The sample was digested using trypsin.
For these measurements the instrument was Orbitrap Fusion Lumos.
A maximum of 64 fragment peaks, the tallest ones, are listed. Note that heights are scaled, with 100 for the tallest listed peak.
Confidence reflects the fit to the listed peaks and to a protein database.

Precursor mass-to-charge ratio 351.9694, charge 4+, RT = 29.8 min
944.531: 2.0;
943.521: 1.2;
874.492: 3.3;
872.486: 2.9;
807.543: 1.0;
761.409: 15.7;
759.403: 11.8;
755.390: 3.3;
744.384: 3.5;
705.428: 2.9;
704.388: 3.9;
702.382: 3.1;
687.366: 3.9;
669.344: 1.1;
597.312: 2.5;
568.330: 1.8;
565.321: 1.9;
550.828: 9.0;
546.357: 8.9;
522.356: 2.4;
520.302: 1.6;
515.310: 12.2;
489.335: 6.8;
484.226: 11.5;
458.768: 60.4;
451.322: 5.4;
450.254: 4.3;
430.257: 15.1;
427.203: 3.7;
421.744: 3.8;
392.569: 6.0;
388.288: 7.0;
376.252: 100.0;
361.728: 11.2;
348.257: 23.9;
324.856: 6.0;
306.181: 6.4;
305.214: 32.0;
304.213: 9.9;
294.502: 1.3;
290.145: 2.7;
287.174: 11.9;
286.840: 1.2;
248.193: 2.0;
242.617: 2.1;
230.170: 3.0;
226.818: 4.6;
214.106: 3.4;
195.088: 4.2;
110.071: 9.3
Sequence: (tmtpro)-ALGHDRK(tmtpro), probability 0.99
PTMs: a TMTpro tag on the N-terminus and a TMTpro tag on K7 | Monoisotopic mass: 1403.8494 Da | Mass error: -0.7 ppm | Cleavages seen: 6 of 6 | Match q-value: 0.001 | Precursor neutral mass: 1403.848 Da | Order not fixed by the main ion series: none
Matched peaks: 110.071 (H immonium), 195.088 (internal GH), 287.174 (y4^3), 304.213 (y2^2), 305.214 (whole tag), 306.181 (y5^3), 348.257 (a1), 361.728 (y3^2), 376.252 (b1), 421.744 (y4-17^2), 430.257 (y4^2), 450.254 (y5-17^2), 451.322 (y1), 458.768 (y5^2), 489.335 (b2), 515.310 (y6^2), 546.357 (b3), 705.428 (y3-17)